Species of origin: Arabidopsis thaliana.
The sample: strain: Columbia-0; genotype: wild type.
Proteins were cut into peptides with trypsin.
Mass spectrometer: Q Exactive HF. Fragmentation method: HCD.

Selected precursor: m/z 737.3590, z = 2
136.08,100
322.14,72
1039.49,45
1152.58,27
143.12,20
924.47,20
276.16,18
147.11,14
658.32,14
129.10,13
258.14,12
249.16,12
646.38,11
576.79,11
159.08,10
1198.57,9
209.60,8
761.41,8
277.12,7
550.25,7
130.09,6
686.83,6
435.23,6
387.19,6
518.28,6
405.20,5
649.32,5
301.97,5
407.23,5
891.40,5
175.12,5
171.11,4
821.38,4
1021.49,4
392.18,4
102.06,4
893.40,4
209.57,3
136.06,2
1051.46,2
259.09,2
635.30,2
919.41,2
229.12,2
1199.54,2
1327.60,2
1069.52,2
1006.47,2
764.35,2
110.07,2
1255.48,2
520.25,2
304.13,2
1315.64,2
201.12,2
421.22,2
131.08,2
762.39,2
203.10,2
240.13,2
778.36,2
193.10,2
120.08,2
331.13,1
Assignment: TGYIDYDKLEEK
Estimated confidence: confident
Modifications: none
Monoisotopic mass: 1472.7035 Da
Intensity explained: 81%
Backbone bonds with an ion: 11 of 11
Neutral mass: 1472.703 Da
Order not shown by the fragments: none
Identified fragments: 102.06 [imm E], 129.10 [y1-H2O], 130.09 [y1-NH3], 131.08 [a2], 136.08 [imm Y], 147.11 [y1], 159.08 [b2], 201.12 [ID-CO internal], 229.12 [ID internal], 258.14 [y2-H2O], 259.09 [EE internal], 276.16 [y2], 304.13 [b3-H2O], 322.14 [b3], 387.19 [y3-H2O], 392.18 [YID internal], 405.20 [y3], 407.23 [a4], 435.23 [b4], 518.28 [y4], 520.25 [y8²⁺], 550.25 [b5], 576.79 [y9²⁺], 646.38 [y5], 649.32 [y10-H2O²⁺], 658.32 [y10²⁺], 686.83 [y11²⁺], 761.41 [y6], 924.47 [y7], 1021.49 [y8-H2O], 1039.49 [y8], 1069.52 [b9], 1152.58 [y9], 1198.57 [b10], 1315.64 [y10], 1327.60 [b11]